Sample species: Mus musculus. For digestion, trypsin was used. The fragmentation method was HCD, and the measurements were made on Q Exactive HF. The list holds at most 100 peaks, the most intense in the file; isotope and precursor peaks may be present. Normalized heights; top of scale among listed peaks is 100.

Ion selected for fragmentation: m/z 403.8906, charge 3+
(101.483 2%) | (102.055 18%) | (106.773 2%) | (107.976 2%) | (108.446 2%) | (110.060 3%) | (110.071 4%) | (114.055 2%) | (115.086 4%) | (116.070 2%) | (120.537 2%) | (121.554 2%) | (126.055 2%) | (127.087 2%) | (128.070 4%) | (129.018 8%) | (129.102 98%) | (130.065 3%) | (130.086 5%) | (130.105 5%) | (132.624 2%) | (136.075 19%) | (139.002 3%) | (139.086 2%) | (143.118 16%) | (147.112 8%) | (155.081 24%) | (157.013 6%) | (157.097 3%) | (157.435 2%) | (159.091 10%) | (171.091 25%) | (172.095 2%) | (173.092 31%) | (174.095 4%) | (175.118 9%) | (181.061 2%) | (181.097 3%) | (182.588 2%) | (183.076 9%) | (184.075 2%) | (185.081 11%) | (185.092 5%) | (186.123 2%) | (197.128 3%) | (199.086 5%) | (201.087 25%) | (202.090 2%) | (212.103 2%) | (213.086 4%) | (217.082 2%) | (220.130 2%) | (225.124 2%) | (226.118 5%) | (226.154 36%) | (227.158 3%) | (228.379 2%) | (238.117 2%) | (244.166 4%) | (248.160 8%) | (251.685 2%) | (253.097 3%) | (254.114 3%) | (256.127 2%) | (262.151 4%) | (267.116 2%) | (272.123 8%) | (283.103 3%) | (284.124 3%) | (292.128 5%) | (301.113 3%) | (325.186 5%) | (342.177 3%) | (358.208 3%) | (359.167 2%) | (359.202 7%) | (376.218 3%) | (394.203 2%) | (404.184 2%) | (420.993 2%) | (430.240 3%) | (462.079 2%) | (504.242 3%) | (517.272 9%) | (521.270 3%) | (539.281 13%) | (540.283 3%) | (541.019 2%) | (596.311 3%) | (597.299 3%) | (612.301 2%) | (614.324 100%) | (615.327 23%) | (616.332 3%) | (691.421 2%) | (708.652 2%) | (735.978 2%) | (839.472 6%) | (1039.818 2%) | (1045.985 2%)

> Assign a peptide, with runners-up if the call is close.
EAAVPKPSAPSR 99%

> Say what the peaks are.
102.06 = a1; 173.09 = a2; 174.10 = a2 isotope; 175.12 = y1; 183.08 = b2-H2O; 201.09 = b2; 202.09 = b2 isotope; 238.12 = int(PSA-H2O); 254.11 = b3-H2O; 256.13 = int(PSA); 262.15 = y2; 272.12 = b3; 342.18 = y3-NH3; 359.20 = y3; 430.24 = y4; 517.27 = y5; 596.31 = y6-H2O; 597.30 = y6-NH3; 614.32 = y6; 615.33 = y6 isotope; 616.33 = y6 2nd isotope; 839.47 = y8

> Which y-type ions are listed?
y1, y2, y3, y4, y5, y6 and y8.

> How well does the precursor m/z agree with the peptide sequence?
Error in ppm: -1.1 (calculated m/z 403.8911).

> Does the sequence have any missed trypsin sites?
No site was missed.

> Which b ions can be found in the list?
b2 and b3.